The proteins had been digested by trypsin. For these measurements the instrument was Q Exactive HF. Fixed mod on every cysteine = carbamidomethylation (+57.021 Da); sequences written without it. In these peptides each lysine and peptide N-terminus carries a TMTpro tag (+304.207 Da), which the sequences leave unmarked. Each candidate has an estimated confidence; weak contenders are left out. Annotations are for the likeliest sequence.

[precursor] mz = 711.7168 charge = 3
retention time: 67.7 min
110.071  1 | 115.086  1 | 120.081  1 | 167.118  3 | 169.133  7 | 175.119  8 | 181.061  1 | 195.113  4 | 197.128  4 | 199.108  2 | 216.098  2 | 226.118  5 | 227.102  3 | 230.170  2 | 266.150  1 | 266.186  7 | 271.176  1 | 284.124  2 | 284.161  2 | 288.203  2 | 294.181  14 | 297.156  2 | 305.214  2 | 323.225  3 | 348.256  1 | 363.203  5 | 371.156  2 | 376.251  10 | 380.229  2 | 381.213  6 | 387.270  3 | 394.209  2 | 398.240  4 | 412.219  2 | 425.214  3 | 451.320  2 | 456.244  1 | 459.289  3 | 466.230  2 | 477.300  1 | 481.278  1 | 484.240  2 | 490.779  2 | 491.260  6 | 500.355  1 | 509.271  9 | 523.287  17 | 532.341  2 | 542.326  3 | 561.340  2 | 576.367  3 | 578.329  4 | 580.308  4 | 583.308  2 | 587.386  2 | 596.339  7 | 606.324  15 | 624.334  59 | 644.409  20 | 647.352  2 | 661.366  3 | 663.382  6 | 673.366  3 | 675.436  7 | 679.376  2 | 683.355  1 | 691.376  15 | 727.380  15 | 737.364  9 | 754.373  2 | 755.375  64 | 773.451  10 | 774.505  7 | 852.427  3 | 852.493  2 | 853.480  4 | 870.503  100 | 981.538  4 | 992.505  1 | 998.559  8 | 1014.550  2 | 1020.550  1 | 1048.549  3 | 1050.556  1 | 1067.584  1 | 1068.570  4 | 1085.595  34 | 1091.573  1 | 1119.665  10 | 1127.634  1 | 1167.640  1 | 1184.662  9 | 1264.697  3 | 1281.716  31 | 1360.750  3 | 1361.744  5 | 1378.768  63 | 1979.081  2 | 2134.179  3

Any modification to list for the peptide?
Yes, oxidation on M2.

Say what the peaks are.
internal-PP-CO (167.118); internal-PV-CO (169.133); y1 (175.119); internal-PP (195.113); internal-PV (197.128); internal-PE-CO (199.108); internal-SQ (216.098); internal-QP (226.118); internal-PE (227.102); internal-PVS-H2O (266.150); y2-NH3 (271.176); internal-PEG (284.124); internal-PVS (284.161); y2 (288.203); internal-PPV (294.181); intact tag (305.214); a1 (348.256); internal-PEGS (371.156); b1 (376.251); internal-PPVS (381.213); y3 (387.270); internal-PVSQ (412.219); b2-CH4SO (459.289); internal-PEGSI (484.240); y9-H2O 2+ (490.779); y4 (500.355); internal-PPVSQ (509.271); b2 (523.287); internal-PEGSIV (583.308); y5 (587.386); a3 (596.339); b3-H2O (606.324); b3 (624.334); y6 (644.409); b4-CH4SO (691.376); a4 (727.380); b4-H2O (737.364); b4 (755.375); y7 (773.451); b5 (852.427); y8-H2O (852.493); y8-NH3 (853.480); y8 (870.503); y9-NH3 (981.538); y9 (998.559); a7 (1020.550); b7 (1048.549); y10-H2O (1067.584); y10-NH3 (1068.570); y10 (1085.595); y11-NH3 (1167.640); y11 (1184.662); y12-NH3 (1264.697); y12 (1281.716); y13-H2O (1360.750); y13-NH3 (1361.744); y13 (1378.768)

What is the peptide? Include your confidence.
AM(ox)TMPPVSQPEGSIVLR - 99%